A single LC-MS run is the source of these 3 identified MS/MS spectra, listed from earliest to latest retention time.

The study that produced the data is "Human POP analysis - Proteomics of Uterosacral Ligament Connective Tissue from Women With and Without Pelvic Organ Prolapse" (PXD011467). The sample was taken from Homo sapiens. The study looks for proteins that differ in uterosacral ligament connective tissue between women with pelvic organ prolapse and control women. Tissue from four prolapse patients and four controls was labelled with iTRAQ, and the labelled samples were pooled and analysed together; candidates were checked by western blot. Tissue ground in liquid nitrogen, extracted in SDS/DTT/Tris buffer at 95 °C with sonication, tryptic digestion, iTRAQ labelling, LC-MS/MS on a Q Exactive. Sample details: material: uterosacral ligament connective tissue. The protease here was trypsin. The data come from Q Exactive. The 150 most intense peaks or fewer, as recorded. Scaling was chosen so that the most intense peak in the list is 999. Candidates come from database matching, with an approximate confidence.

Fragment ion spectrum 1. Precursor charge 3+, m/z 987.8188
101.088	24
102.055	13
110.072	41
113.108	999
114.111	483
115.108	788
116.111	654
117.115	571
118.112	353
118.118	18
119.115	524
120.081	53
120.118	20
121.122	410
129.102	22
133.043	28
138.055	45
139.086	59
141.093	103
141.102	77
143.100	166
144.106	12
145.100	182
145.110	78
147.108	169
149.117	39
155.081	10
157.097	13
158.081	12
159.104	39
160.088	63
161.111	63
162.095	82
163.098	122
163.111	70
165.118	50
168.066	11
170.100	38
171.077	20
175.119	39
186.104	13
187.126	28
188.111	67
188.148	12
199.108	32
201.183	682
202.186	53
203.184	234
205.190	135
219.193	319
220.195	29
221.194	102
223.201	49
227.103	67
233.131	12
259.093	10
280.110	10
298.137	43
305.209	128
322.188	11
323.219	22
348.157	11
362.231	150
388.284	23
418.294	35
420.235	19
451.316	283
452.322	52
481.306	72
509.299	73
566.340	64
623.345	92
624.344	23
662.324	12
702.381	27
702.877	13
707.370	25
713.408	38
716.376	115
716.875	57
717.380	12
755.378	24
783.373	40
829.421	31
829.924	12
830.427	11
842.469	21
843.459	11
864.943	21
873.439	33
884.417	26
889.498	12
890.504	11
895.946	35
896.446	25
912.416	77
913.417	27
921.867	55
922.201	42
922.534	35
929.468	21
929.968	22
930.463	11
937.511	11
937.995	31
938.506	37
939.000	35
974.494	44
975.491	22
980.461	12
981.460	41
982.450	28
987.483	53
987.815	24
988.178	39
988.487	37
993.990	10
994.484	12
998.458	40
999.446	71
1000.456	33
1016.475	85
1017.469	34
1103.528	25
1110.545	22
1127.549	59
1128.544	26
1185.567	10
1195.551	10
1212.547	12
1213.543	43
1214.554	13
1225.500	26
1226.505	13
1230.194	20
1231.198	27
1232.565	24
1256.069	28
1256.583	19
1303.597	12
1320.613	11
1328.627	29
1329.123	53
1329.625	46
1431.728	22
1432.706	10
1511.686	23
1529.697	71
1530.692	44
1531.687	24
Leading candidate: [iTRAQ8plex]-GFNC[Carbamidomethyl]ESK[iTRAQ8plex]PEAEETC[Carbamidomethyl]FDK[iTRAQ8plex] picked at isotope +1
How sure: 0.99
Species: Homo sapiens
Neutral mass: 2960.435 Da (M+1 peak)
Residues whose order the peaks leave open: P8-E9
Ions assigned: 451.316: y1 +K[iTRAQ8plex] | 566.340: y2 +D | 713.408: y3 +F | 873.439: y4 +C[Carbamidomethyl] | 974.494: y5 +T | 1103.528: y6 +E | 1232.565: y7 +E | 1303.597: y8 +A | 1529.697: y10 +PE | 362.231: b1 +[iTRAQ8plex]-G | 509.299: b2 +F | 623.345: b3 +N | 783.373: b4 +C[Carbamidomethyl] | 912.416: b5 +E | 999.446: b6 +S | 1431.728: b7 +K[iTRAQ8plex] | 716.376: b7^2 | 829.421: b9^2 +PE | 864.943: b10^2 +A | 929.468: b11^2 +E | 993.990: b12^2 +E | 1511.686: y10-H2O | 707.370: b7-H2O^2 | 481.306: a2 | 755.378: a4 | 884.417: a5 | 987.483: precursor^3 | 298.137: int(PEA) | 102.055: imm. E | 133.043: imm. C(cam) | 305.209: tag ion | 113.108: tag reporter | 114.111: tag reporter | 115.108: tag reporter | 116.111: tag reporter | 117.115: tag reporter | 118.112: tag reporter | 118.118: tag reporter | 119.115: tag reporter | 120.118: tag reporter | 121.122: tag reporter | 452.322: y1 isotope | 624.344: b3 isotope | 716.875: b7^2 isotope | 717.380: b7^2 2nd isotope | 829.924: b9^2 isotope | 830.427: b9^2 2nd isotope | 913.417: b5 isotope | 929.968: b11^2 isotope | 930.463: b11^2 2nd isotope | 975.491: y5 isotope | 987.815: precursor^3 isotope | 994.484: b12^2 isotope | 1000.456: b6 isotope | 1530.692: y10 isotope | 1531.687: y10 2nd isotope

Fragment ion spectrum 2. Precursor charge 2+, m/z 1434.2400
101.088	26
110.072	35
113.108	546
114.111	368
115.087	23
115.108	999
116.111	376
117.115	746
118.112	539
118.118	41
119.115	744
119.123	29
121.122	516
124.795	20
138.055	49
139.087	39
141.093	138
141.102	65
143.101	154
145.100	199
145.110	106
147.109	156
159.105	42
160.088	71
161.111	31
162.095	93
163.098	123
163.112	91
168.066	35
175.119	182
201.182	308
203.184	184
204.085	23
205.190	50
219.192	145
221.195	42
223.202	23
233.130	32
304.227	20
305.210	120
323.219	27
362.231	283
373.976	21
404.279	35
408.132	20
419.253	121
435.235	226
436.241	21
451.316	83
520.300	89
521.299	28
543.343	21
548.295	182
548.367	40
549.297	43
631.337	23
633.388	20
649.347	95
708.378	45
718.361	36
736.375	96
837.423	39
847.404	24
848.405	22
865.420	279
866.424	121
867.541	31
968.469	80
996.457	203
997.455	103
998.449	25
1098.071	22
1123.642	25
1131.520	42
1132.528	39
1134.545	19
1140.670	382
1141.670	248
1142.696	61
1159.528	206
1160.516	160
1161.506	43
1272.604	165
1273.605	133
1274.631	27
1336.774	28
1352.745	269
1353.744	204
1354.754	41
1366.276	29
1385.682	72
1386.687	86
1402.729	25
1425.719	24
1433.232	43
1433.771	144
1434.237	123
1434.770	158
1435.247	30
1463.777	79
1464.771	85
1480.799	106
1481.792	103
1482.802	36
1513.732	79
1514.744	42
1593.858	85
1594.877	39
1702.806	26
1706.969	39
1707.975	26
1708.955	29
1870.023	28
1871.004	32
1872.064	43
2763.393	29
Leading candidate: [iTRAQ8plex]-GGETSEMYLIQPDSSVK[iTRAQ8plex]PYR picked at isotope +2
How sure: 0.99
Species: Homo sapiens
Neutral mass: 2866.465 Da (M+2 peak)
Residues whose order the peaks leave open: P12-D13, S14-V16, P18-Y19
Ions assigned: 175.119: y1 +R | 435.235: y3 +PY | 867.541: y4 +K[iTRAQ8plex] | 1140.670: y7 +SSV | 1352.745: y9 +PD | 1480.799: y10 +Q | 1593.858: y11 +I | 1706.969: y12 +L | 1870.023: y13 +Y | 362.231: b1 +[iTRAQ8plex]-G | 419.253: b2 +G | 548.295: b3 +E | 649.347: b4 +T | 736.375: b5 +S | 865.420: b6 +E | 996.457: b7 +M | 1159.528: b8 +Y | 1272.604: b9 +L | 1385.682: b10 +I | 1513.732: b11 +Q | 1123.642: y7-NH3 | 1463.777: y10-NH3 | 631.337: b4-H2O | 718.361: b5-H2O | 847.404: b6-H2O | 520.300: a3 | 708.378: a5 | 837.423: a6 | 968.469: a7 | 1131.520: a8 | 305.210: tag ion | 113.108: tag reporter | 114.111: tag reporter | 115.108: tag reporter | 116.111: tag reporter | 117.115: tag reporter | 118.112: tag reporter | 118.118: tag reporter | 119.115: tag reporter | 121.122: tag reporter | 436.241: y3 isotope | 521.299: a3 isotope | 549.297: b3 isotope | 848.405: b6-H2O isotope | 866.424: b6 isotope | 997.455: b7 isotope | 1132.528: a8 isotope | 1141.670: y7 isotope | 1273.605: b9 isotope | 1353.744: y9 isotope | 1354.754: y9 2nd isotope | 1386.687: b10 isotope | 1464.771: y10-NH3 isotope | 1481.792: y10 isotope | 1482.802: y10 2nd isotope | 1514.744: b11 isotope | 1707.975: y12 isotope

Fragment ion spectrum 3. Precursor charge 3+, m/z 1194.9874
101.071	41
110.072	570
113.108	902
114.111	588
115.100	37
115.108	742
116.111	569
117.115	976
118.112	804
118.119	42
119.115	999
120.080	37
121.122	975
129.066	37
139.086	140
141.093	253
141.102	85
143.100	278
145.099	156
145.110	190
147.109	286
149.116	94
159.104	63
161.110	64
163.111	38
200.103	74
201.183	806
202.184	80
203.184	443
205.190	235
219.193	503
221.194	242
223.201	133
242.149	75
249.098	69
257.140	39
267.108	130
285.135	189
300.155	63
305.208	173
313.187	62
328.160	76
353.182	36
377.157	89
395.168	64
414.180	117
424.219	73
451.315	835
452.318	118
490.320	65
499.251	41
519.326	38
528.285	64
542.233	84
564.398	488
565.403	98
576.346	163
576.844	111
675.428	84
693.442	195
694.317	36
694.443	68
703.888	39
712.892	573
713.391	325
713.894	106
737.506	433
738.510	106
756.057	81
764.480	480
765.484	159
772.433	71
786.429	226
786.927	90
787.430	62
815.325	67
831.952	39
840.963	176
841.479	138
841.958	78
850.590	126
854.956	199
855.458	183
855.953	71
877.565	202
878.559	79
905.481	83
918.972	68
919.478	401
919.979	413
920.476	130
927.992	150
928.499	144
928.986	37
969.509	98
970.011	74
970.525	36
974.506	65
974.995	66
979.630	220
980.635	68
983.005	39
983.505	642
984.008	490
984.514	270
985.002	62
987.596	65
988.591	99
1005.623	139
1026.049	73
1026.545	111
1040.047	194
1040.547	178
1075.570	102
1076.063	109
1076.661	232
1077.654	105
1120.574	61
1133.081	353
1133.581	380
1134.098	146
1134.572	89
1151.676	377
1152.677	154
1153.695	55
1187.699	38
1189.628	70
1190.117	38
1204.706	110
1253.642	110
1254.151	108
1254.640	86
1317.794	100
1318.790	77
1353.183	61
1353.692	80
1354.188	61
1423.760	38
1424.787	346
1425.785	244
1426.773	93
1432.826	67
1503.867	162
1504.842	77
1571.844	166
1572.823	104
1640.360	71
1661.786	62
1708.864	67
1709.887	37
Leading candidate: [iTRAQ8plex]-K[iTRAQ8plex]LEGDASDFHEQIADLQAQIAELK[iTRAQ8plex] picked at isotope +1
How sure: 0.99
Species: Homo sapiens
Neutral mass: 3581.940 Da (M+1 peak)
Residues whose order the peaks leave open: G4-D5, A6-D8
Ions assigned: 451.315: y1 +K[iTRAQ8plex] | 564.398: y2 +L | 693.442: y3 +E | 764.480: y4 +A | 877.565: y5 +I | 1005.623: y6 +Q | 1076.661: y7 +A | 1204.706: y8 +Q | 1317.794: y9 +L | 1432.826: y10 +D | 1503.867: y11 +A | 737.506: b1 +[iTRAQ8plex]-K[iTRAQ8plex] | 850.590: b2 +L | 979.630: b3 +E | 490.320: b3^2 | 1151.676: b5 +GD | 576.346: b5^2 | 1424.787: b8 +ASD | 712.892: b8^2 | 1571.844: b9 +F | 786.429: b9^2 | 854.956: b10^2 +H | 919.478: b11^2 +E | 983.505: b12^2 +Q | 1040.047: b13^2 +I | 1075.570: b14^2 +A | 1133.081: b15^2 +D | 1189.628: b16^2 +L | 1253.642: b17^2 +Q | 1353.183: b19^2 +AQ | 675.428: y3-H2O | 987.596: y6-H2O | 988.591: y6-NH3 | 1187.699: y8-NH3 | 703.888: b8-H2O^2 | 974.506: b12-H2O^2 | 974.995: b12-NH3^2 | 200.103: int(QA) | 242.149: int(QI) | 249.098: int(HE-H2O) | 257.140: int(FH-CO) | 267.108: int(HE) | 285.135: int(FH) | 300.155: int(LEG) | 313.187: int(QIA) | 328.160: int(QAQ) | 377.157: int(HEQ-H2O) | 395.168: int(HEQ) | 542.233: int(FHEQ) | 101.071: imm. Q | 110.072: imm. H | 113.108: tag reporter | 114.111: tag reporter | 115.108: tag reporter | 116.111: tag reporter | 117.115: tag reporter | 118.112: tag reporter | 118.119: tag reporter | 119.115: tag reporter | 121.122: tag reporter | 452.318: y1 isotope | 565.403: y2 isotope | 576.844: b5^2 isotope | 694.443: y3 isotope | 713.391: b8^2 isotope | 713.894: b8^2 2nd isotope | 738.510: b1 isotope | 765.484: y4 isotope | 786.927: b9^2 isotope | 787.430: b9^2 2nd isotope | 855.458: b10^2 isotope | 855.953: b10^2 2nd isotope | 919.979: b11^2 isotope | 920.476: b11^2 2nd isotope | 980.635: b3 isotope | 984.008: b12^2 isotope | 984.514: b12^2 2nd isotope | 1040.547: b13^2 isotope | 1076.063: b14^2 isotope | 1133.581: b15^2 isotope | 1152.677: b5 isotope | 1254.151: b17^2 isotope | 1318.790: y9 isotope | 1353.692: b19^2 isotope | 1354.188: b19^2 2nd isotope | 1425.785: b8 isotope